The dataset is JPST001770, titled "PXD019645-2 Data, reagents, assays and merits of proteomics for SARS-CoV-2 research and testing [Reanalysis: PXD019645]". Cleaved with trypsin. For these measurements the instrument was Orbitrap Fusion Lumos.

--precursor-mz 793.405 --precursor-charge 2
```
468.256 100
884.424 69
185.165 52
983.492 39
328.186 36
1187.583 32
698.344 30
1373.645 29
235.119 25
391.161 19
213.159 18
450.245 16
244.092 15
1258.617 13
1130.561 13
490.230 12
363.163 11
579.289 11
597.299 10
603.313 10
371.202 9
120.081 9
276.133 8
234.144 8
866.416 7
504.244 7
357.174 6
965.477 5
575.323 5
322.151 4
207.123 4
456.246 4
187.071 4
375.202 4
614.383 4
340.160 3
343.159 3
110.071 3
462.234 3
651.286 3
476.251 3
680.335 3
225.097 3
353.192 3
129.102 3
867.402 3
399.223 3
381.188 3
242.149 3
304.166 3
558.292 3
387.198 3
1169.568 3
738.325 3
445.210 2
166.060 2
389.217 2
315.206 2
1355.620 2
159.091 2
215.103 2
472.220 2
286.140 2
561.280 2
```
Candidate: LVDAGFVWTEPHSK
Estimated probability: 99%
Formula: C74H108N18O21; Explained intensity: 88%; Bond coverage: 11 of 13; Measured neutral mass: 1584.795 Da; Residues the ladder does not order: L1-V2, S13-K14
Interpreted peaks:
m/z 234.144: y2
m/z 371.202: y3
m/z 468.256: y4
m/z 597.299: y5
m/z 698.344: y6
m/z 884.424: y7
m/z 983.492: y8
m/z 1130.561: y9
m/z 1187.583: y10
m/z 1258.617: y11
m/z 1373.645: y12
m/z 213.159: b2
m/z 328.186: b3
m/z 399.223: b4
m/z 456.246: b5
m/z 603.313: b6
m/z 129.102: y1-H2O
m/z 353.192: y3-H2O
m/z 450.245: y4-H2O
m/z 579.289: y5-H2O
m/z 680.335: y6-H2O
m/z 866.416: y7-H2O
m/z 867.402: y7-NH3
m/z 965.477: y8-H2O
m/z 1169.568: y10-H2O
m/z 185.165: a2
m/z 187.071: internal DA
m/z 207.123: internal PH-CO
m/z 215.103: internal VD
m/z 225.097: internal HS
m/z 235.119: internal PH
m/z 244.092: internal DAG
m/z 276.133: internal AGF
m/z 286.140: internal VDA
m/z 304.166: internal GFV
m/z 322.151: internal PHS
m/z 343.159: internal VDAG
m/z 375.202: internal AGFV
m/z 391.161: internal DAGF
m/z 110.071: Imm-H
m/z 120.081: Imm-F
m/z 159.091: Imm-W